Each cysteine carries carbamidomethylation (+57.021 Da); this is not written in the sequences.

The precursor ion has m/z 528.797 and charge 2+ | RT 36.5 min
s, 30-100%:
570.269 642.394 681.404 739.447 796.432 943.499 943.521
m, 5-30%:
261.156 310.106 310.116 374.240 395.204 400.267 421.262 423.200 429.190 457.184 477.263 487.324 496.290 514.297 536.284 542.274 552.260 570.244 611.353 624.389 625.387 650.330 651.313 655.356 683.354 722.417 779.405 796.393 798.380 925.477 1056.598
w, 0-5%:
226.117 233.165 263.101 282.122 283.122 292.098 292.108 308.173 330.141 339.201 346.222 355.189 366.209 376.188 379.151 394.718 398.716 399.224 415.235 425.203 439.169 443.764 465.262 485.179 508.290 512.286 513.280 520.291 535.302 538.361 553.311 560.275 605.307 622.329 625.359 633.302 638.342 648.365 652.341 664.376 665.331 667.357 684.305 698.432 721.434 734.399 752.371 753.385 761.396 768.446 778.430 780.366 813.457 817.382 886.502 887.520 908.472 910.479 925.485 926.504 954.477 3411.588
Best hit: LFDGHILNK [high]
Modified residues: none
Monoisotopic mass: 1055.5764 Da
Share of listed intensity explained: 46%
Backbone bonds with an ion: 8 of 8
Observed mass: 1055.579 Da
Marked peaks: 374.240: y3; 487.324: y4; 624.389: y5; 681.404: y6; 943.499: y8; 261.156: b2; 376.188: b3; 570.269: b5; 683.354: b6; 796.432: b7; 398.716: b7 2+; 910.479: b8; 664.376: y6-NH3; 779.405: y7-NH3; 925.485: y8-H2O; 552.260: b5-H2O; 665.331: b6-H2O; 778.430: b7-H2O; 233.165: a2; 542.274: a5; 655.356: a6; 520.291: precursor-NH3 2+; 308.173: internal GHI; 310.116: internal DGH; 423.200: internal DGHI; 457.184: internal FDGH

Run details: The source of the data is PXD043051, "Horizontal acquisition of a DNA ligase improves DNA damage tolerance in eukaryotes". Species of origin: Adineta vaga. Conditions of this sample: material: whole animal soluble protein extract. Protease used: trypsin. Source instrument: timsTOF Pro.